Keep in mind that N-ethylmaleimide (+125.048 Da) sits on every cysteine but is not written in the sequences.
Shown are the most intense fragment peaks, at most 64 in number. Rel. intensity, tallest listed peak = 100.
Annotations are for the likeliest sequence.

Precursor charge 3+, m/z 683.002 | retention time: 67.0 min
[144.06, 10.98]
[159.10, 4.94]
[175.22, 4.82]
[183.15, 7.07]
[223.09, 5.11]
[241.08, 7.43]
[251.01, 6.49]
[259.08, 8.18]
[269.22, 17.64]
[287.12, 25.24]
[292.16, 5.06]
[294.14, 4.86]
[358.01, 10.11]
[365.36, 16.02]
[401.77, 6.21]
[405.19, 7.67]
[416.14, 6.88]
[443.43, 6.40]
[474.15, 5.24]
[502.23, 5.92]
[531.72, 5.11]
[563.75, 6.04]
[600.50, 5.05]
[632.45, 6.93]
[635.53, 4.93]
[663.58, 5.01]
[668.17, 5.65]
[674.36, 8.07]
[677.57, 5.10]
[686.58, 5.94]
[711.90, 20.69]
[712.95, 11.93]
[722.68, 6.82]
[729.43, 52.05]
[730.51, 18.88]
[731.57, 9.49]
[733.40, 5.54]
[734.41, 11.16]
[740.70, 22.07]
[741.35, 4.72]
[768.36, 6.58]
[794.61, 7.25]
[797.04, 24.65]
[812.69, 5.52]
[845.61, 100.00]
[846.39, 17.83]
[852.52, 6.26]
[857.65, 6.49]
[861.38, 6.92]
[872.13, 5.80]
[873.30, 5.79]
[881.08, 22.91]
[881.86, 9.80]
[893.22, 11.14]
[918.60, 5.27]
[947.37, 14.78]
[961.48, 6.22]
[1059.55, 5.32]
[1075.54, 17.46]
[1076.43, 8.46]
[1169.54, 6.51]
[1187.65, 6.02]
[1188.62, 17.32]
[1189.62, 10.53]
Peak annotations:
- y(1), 175.22
- y(3), 416.14
- y(5), 632.45
- y(6), 729.43
- y(6)^2+, 365.36
- y(8), 947.37
- y(9), 1075.54
- y(10), 1188.62
- y(11)^2+, 663.58
- y(12)^2+, 711.90
- y(13)^2+, 740.70
- y(14)^2+, 797.04
- y(15)^2+, 845.61
- y(16)^2+, 881.08
- b(2), 287.12
- b(3), 358.01
- b(11), 1187.65
- b(11)-H2O, 1169.54
- a(1), 144.06
- a(2), 259.08
- y(6) isotope, 730.51
- y(9) isotope, 1076.43
- y(10) isotope, 1189.62
Rank 1: [+42.0106]-EDAPIGPHLQSMPSEQIR
How sure: 85%
Close rivals: something unlisted (prob. 15%)
PTMs: acetylation on the N-terminus; Molecular formula: C87H139N25O30S; Theoretical neutral mass: 2045.9840 Da; Matched intensity: 60%; Bonds covered: 14 of 17; Source protein: Eukaryotic translation initiation factor 3 subunit A (EIF3A, Q14152); Taxon: Homo sapiens

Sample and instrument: The study covers Homo sapiens and Mus musculus. The sample: extract: in-gel tryptic digest. Enzymatic digestion was performed using trypsin. Fragmentation: HCD; instrument: Orbitrap Fusion Lumos. The fragment scans are low resolution (about ±0.5 m/z).